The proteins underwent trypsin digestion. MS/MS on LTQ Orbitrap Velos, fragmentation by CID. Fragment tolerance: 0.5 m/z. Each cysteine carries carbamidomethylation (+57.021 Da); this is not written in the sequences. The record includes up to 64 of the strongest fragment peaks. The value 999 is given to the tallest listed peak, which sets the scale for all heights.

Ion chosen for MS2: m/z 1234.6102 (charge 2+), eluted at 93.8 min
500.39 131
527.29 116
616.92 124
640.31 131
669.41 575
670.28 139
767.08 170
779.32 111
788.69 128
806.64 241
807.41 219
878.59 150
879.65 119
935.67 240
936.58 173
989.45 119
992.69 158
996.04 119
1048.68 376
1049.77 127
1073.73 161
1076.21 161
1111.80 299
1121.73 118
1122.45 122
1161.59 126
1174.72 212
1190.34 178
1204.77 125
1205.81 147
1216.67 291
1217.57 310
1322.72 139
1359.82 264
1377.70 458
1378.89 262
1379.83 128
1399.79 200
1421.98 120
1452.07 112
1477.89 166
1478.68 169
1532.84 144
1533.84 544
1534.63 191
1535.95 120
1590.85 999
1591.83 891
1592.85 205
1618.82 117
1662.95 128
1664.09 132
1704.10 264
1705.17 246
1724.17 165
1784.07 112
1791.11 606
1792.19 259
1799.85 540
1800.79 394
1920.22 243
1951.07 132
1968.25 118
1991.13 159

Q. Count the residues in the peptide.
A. Residue count: 23.

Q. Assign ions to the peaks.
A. 669.41 y6, 806.64 y7 +H, 1048.68 y9 +IE, 1161.59 y10 +L, 1377.70 y12 +ES, 1533.84 y14 +GV, 1590.85 y15 +G, 1704.10 y16 +L, 1791.11 y17 +S, 1920.22 y18 +E, 1991.13 y19 +A, 1076.21 y20^2+ +C, 1111.80 y21^2+ +A, 878.59 b8, 992.69 b10 +GG, 1662.95 b16, 1799.85 b17 +H, 1968.25 b19 +PA, 1359.82 y12-H2O, 1073.73 b11-H2O, 935.67 y8 or b9, 670.28 y6 13C, 1049.77 y9 13C, 1378.89 y12 13C, 1591.83 y15 13C, 1664.09 b16 13C, 1705.17 y16 13C, 1792.19 y17 13C, 1800.79 b17 13C

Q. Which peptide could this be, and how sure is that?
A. VFACAESLGGVESLIEHPAIMTH
Confidence: very high, 99%
Also possible: n/a

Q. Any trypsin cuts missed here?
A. None.

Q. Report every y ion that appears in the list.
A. y6, y7, y9, y10, y12, y14, y15, y16, y17, y18, y19, y20 and y21.

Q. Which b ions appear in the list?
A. b8, b10, b16, b17 and b19.